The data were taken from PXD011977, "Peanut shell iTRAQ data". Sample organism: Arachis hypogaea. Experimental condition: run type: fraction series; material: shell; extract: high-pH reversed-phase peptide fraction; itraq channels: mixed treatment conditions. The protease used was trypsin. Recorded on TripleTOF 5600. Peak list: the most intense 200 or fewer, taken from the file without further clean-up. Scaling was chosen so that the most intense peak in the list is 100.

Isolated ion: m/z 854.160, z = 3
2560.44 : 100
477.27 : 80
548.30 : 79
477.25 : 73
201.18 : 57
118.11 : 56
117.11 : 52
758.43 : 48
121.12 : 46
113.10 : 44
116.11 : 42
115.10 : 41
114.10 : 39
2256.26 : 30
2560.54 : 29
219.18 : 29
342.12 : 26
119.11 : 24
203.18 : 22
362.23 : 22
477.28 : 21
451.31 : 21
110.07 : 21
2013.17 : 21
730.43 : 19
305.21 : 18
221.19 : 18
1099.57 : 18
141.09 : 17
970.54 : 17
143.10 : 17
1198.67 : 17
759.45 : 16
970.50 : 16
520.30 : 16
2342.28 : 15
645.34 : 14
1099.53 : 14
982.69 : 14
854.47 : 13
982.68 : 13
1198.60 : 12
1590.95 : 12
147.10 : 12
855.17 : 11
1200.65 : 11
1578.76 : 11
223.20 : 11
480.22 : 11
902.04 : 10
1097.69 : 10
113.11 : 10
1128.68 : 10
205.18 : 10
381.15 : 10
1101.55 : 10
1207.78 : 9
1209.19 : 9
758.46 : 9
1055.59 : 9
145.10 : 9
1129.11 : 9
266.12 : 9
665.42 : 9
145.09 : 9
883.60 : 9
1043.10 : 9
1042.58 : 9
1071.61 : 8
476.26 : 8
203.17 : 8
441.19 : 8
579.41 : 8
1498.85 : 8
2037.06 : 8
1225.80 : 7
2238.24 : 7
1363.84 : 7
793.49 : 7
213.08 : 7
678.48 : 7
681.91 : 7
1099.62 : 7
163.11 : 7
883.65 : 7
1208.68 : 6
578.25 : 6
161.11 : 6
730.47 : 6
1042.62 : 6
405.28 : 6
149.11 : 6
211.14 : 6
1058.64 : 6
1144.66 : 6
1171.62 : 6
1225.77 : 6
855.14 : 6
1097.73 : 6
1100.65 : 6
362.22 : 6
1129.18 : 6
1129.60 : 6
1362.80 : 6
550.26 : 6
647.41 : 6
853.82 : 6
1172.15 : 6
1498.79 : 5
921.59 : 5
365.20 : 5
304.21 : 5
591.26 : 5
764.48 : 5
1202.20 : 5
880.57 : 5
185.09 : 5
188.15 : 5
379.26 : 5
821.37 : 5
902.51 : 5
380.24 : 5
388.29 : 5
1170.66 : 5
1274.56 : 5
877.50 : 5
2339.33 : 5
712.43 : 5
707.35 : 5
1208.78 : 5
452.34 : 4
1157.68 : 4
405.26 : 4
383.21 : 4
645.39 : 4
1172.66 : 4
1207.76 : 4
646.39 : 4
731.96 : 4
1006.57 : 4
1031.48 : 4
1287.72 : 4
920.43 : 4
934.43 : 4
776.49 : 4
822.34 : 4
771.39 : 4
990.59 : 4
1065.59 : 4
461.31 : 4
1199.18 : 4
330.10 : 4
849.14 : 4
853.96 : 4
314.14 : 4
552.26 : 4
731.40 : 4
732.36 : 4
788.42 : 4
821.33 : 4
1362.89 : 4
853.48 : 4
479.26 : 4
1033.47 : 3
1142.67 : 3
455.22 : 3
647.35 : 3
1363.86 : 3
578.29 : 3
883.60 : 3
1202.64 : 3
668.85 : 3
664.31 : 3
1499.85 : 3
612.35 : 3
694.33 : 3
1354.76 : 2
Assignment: (itraq8)-GDAPLPDEVHQDVK(itraq8)K(itraq8) (secure, 99%)
Chemical formula: C92[13C]21H186N29[15N]3O34; Monoisotopic mass: 2559.4425 Da; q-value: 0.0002; From protein: Bet v I/Major latex protein domain-containing protein (Ahy_B04g070188, A0A444ZFF7); Species: Arachis hypogaea
Assigned peaks:
- precursor, 2560.44
- b2, 477.27
- b3, 548.30
- tag reporter, 118.11
- tag reporter, 117.11
- b5, 758.43
- tag reporter, 121.12
- tag reporter, 113.10
- tag reporter, 116.11
- tag reporter, 115.10
- tag reporter, 114.10
- tag reporter, 119.11
- b1, 362.23
- y1, 451.31
- y12, 2013.17
- a5, 730.43
- whole tag, 305.21
- b8, 1099.57
- b7, 970.50
- a3, 520.30
- b4, 645.34
- y3, 982.69
- b9, 1198.60
- y8, 1590.95
- b12, 1578.76
- tag reporter, 113.11
- internal HQD, 381.15
- y5-H2O, 1207.78
- b14++, 1055.59
- y2, 883.60
- y13++, 1042.58
- internal PDEV, 441.19
- y6++, 681.91
- internal PDEVH, 578.25
- y5, 1225.77
- y4, 1097.73
- y6, 1362.80
- y5-H2O isotope, 1208.78
- internal PLPDE, 552.26
- b11++, 732.36